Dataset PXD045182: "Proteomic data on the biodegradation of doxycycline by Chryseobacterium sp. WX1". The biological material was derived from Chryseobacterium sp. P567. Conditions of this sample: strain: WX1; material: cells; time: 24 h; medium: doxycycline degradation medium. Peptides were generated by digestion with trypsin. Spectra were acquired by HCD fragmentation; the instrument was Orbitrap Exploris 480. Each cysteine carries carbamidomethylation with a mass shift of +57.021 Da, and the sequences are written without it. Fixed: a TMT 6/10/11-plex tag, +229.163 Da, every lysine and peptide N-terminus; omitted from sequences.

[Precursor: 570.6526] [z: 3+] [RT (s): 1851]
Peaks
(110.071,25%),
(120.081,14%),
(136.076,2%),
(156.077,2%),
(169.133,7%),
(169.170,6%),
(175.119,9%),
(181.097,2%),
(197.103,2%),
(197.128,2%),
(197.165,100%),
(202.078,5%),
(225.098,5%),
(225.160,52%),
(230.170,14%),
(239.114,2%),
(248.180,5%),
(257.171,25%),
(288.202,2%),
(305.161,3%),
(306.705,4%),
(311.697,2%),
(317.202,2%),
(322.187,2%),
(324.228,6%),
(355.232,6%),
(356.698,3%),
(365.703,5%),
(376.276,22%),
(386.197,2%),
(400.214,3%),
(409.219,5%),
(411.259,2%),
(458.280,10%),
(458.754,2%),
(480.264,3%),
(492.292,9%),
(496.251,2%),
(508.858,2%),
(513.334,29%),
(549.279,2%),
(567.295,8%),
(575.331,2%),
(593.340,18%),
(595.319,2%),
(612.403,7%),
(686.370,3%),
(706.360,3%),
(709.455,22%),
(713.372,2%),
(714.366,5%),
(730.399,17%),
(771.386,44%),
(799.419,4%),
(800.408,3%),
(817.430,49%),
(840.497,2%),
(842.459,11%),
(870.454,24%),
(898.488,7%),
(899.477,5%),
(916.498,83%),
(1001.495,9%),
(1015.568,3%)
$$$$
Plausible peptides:
1) SYSFGVMPVHK (confident)
Calculated monoisotopic mass: 1708.9376 Da | Mass error: -1.0 ppm | Bond coverage: 10 of 10 | Observed mass: 1708.936 Da
Ion assignments: b5 = 771.39, y2 = 513.33, H immonium = 110.07, y2(2+) = 257.17, b6 = 870.45, y1 = 376.28, y4 = 709.46, F immonium = 120.08, intact tag = 230.17, a6 = 842.46, b7 = 1001.50, b3 = 567.30, y3 = 612.40, y4(2+) = 355.23, b4 = 714.37, y3(2+) = 306.71, b2 = 480.26, a4 = 686.37, b1 = 317.20, y5 = 840.50, Y immonium = 136.08